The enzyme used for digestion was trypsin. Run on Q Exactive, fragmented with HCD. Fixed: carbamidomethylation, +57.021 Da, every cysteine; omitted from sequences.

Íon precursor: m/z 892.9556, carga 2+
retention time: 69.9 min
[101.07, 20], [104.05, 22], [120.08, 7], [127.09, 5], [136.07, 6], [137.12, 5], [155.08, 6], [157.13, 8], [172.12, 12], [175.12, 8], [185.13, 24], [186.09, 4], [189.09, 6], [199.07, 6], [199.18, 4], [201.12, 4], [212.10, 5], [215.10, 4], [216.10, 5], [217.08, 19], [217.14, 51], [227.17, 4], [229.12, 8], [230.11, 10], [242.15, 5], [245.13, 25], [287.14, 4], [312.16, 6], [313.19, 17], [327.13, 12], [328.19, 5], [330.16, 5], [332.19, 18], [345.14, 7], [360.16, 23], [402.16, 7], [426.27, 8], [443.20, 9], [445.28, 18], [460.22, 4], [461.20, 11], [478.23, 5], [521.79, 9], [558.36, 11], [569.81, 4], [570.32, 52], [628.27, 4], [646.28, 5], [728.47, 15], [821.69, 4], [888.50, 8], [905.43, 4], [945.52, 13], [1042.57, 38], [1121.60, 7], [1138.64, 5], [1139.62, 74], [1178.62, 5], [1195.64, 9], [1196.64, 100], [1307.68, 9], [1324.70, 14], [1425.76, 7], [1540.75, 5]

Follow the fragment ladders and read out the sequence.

Precursor m/z = 892.9556, charge = 2+, neutral mass = 1783.897 Da.

y fragments, read from the C-terminus, starting with one water and one proton (19.018):
y1 185.13: +166.11 = R(+10.01)
y2 332.19: +147.06 = F
y3 445.28: +113.09 = L/I
y4 558.36: +113.08 = L/I
y6 728.47: +170.11 = a gap that may be A + V, or G + L/I (this step gives no order)
y7 888.50: +160.03 = C(+57.02)
y8 945.52: +57.02 = G
y9 1042.57: +97.05 = P
y10 1139.62: +97.05 = P
y11 1196.64: +57.02 = G
y12 1324.70: +128.06 = Q
y13 1425.76: +101.06 = T
From the last y ion to the whole peptide (MH+): 359.14 = residues left unassigned

b ions: N-terminus first, starting mass one proton (1.007):
b2 245.13: +244.12 = a gap that may be F + P, or L/I + M (this step gives no order)
b3 360.16: +115.03 = D
b4 461.20: +101.04 = T
b6 646.28: +185.08 = a gap that may be A + N, or G + Q (this step gives no order)

The steps fix [gap 244.12]DTQGPPGC[gap 170.11]LLFR(+10), where a mass stands for residues that they leave open. I and L are not distinguished.

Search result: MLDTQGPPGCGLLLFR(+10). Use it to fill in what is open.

ML weighs 244.125, for the gap of 244.12.
GL weighs 170.106, for the gap of 170.11.
The peptide's calculated mass is 1783.899 Da.

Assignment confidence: 0.99
Peaks accounted for:
| m/z | ion |
|---|---|
| 185.13 | y(1) +R(+10) |
| 332.19 | y(2) +F |
| 445.28 | y(3) +L |
| 558.36 | y(4) +L |
| 728.47 | y(6) +GL |
| 888.50 | y(7) +C |
| 945.52 | y(8) +G |
| 1042.57 | y(9) +P |
| 521.79 | y(9)++ |
| 1139.62 | y(10) +P |
| 570.32 | y(10)++ |
| 1196.64 | y(11) +G |
| 1324.70 | y(12) +Q |
| 1425.76 | y(13) +T |
| 245.13 | b(2) +ML |
| 360.16 | b(3) +D |
| 461.20 | b(4) +T |
| 646.28 | b(6) +QG |
| 1307.68 | y(12)-NH3 |
| 443.20 | b(4)-H2O |
| 628.27 | b(6)-H2O |
| 217.14 | a(2) |
| 127.09 | internal GP-CO |
| 155.08 | internal GP |
| 186.09 | internal QG |
| 189.09 | internal DT-CO |
| 199.07 | internal DT-H2O |
| 199.18 | internal LL-CO |
| 201.12 | internal LD-CO |
| 212.10 | internal TQ-H2O |
| 217.08 | internal DT |
| 227.17 | internal LL |
| 229.12 | internal LD |
| 230.11 | internal TQ |
| 287.14 | internal TQG |
| 312.16 | internal LDT-H2O |
| 327.13 | internal DTQ-H2O |
| 330.16 | internal LDT |
| 345.14 | internal DTQ |
| 402.16 | internal DTQG |
| 101.07 | Q immonium |
| 104.05 | M immonium |
| 120.08 | F immonium |